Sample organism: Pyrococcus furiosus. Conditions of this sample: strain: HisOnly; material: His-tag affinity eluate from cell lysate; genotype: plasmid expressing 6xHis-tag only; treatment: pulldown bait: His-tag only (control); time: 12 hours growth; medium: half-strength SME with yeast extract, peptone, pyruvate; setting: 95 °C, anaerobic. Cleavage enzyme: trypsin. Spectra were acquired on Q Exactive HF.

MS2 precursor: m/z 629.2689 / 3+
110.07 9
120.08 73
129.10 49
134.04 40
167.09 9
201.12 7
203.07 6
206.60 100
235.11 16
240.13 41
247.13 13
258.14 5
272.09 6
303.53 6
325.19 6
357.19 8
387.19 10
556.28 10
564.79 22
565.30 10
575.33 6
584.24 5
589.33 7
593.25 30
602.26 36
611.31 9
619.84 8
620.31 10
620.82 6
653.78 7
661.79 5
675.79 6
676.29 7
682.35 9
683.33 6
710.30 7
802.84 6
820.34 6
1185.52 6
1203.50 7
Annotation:
  120.08 imm F
  134.04 y1
  203.07 internal SD
  235.11 internal FS
  240.13 b2-H2O
  247.13 y2
  258.14 b2
  387.19 b3
  593.25 b12-H2O^2
  602.26 b12^2
  675.79 b13^2
  676.29 b13^2 iso1
  710.30 b14-H2O^2
  820.34 b16^2
Likeliest peptide: EKEGEKGGGSEDFSSDLD
ID confidence: 90%
PTMs: none
Calculated mass: 1884.7861 Da
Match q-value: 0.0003
Protein's organism: Pyrococcus furiosus
Neutral mass: 1884.785 Da
Stretches of unproven order: E1-K2, G4-D12, S14-D16